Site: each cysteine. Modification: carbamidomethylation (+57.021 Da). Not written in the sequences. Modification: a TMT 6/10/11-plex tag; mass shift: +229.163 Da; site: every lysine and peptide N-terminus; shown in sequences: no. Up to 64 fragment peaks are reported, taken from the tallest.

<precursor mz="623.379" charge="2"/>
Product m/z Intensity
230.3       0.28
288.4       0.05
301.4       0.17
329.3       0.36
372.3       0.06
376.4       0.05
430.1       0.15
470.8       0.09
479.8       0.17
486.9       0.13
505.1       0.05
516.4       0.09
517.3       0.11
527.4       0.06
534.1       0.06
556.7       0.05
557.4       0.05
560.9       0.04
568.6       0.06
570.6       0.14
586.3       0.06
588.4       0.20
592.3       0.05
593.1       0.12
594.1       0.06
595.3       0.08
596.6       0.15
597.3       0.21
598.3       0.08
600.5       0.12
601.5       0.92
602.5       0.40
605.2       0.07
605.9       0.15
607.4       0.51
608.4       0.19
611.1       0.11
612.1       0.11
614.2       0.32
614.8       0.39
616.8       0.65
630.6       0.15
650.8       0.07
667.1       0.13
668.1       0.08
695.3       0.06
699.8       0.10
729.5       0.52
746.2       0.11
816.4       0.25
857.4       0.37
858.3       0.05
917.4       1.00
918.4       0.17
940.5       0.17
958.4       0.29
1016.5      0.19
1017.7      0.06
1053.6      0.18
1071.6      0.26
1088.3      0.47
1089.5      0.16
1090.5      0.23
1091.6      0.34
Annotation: y4 = 517.3 | y5 +L = 630.6 | y6 +W = 816.4 | y7 +T = 917.4 | b1 +V = 329.3 | b2 +T = 430.1 | b4 +WL = 729.5 | b5 +Q = 857.4 | b6 +T = 958.4 | b7 +I = 1071.6 | y3-NH3 = 372.3 | b6-H2O = 940.5 | b7-H2O = 1053.6 | a1 = 301.4 | a3 = 588.4 | prec-H2O²⁺ = 614.8 | b5 isotope = 858.3 | y7 isotope = 918.4
Leading candidate: VTWLQTIR
Reliability: 99%
Molecular formula: C55[13C]4H97N14[15N]O14
Calculated mass: 1244.7444 Da
Intensity explained: 39%
Bond coverage: 7 of 7
Source protein: Chaperone Ric-8A (Ric8a, Q3TIR3)
Organism: Mus musculus
Measured neutral mass: 1244.743 Da

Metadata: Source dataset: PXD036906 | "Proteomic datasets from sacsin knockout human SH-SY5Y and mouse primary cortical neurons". The biological material was derived from Mus musculus. Protein digestion was performed with trypsin. The method of fragmentation was CID. Fragment tolerance: 0.5 m/z.